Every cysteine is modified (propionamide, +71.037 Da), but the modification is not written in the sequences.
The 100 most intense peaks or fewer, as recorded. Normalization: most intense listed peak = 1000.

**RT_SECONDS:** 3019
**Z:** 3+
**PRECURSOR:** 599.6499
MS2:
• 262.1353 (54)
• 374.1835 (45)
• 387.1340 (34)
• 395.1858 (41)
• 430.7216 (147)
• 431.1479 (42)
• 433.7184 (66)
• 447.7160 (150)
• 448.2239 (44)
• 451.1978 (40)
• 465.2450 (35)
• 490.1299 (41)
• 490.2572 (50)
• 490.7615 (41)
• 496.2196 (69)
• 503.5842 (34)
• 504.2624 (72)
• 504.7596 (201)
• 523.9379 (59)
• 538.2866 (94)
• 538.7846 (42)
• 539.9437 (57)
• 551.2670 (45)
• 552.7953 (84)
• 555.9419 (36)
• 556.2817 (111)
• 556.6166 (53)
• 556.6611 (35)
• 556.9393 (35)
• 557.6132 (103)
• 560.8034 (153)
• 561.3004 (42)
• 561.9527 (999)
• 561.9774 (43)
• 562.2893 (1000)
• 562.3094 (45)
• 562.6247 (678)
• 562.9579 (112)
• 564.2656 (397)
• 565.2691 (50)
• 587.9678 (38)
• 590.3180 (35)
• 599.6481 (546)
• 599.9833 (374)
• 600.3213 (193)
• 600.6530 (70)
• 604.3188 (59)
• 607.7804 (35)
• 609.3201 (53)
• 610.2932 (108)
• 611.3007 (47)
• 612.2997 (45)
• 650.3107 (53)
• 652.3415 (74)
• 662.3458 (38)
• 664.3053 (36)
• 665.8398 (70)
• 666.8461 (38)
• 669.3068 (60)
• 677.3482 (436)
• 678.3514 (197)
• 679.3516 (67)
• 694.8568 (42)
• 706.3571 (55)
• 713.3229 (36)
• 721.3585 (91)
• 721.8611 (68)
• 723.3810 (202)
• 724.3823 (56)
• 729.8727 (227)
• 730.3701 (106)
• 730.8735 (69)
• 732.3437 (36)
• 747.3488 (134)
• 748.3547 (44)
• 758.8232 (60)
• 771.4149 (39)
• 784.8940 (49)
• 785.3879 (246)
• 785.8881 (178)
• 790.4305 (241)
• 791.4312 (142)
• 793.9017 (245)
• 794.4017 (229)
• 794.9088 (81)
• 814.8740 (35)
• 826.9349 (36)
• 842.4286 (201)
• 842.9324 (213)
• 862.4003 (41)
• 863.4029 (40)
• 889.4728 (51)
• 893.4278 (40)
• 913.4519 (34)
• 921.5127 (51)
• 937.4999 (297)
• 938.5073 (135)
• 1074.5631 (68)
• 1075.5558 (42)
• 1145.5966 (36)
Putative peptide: LPQQNAAHFLLSTNDK
Assignment confidence: 99%
Precursor error: +3.4 ppm; Intensity explained: 75%; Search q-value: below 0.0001; Species: Homo sapiens; Stretches of unproven order: N5-A6, S12-N14, D15-K16
Fragment ions:
- 262.1353: y(2)
- 430.7216: b(8)^2
- 504.2624: b(9)^2
- 560.8034: b(10)^2
- 561.3004: b(10)^2 13C
- 561.9527: y(15)^3
- 562.2893: y(15)^3 13C
- 562.6247: y(15)^3 13C2
- 562.9579: y(15)^3 13C3
- 564.2656: y(5)
- 565.2691: y(5) 13C
- 599.6481: parent^3
- 599.9833: parent^3 13C
- 600.3213: parent^3 13C2
- 600.6530: parent^3 13C3
- 610.2932: int(PQQNAA)
- 611.3007: int(PQQNAA) 13C
- 652.3415: b(6)
- 665.8398: y(12)^2
- 677.3482: y(6)
- 678.3514: y(6) 13C
- 679.3516: y(6) 13C2
- 706.3571: b(7)-NH3
- 721.3585: y(13)-NH3^2
- 721.8611: y(13)-NH3^2 13C
- 723.3810: b(7)
- 724.3823: b(7) 13C
- 729.8727: y(13)^2
- 730.3701: y(13)^2 13C
- 730.8735: y(13)^2 13C2
- 784.8940: y(14)-H2O^2
- 785.3879: y(14)-NH3^2
- 785.8881: y(14)-NH3^2 13C
- 790.4305: y(7)
- 791.4312: y(7) 13C
- 793.9017: y(14)^2
- 794.4017: y(14)^2 13C
- 794.9088: y(14)^2 13C2
- 842.4286: y(15)^2
- 842.9324: y(15)^2 13C
- 937.4999: y(8)
- 938.5073: y(8) 13C
- 1074.5631: y(9)
- 1145.5966: y(10)

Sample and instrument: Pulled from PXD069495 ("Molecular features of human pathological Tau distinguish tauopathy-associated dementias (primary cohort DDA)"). The sample was obtained from Homo sapiens. Enzymatic digestion was performed using trypsin. Analysis was carried out on timsTOF Pro.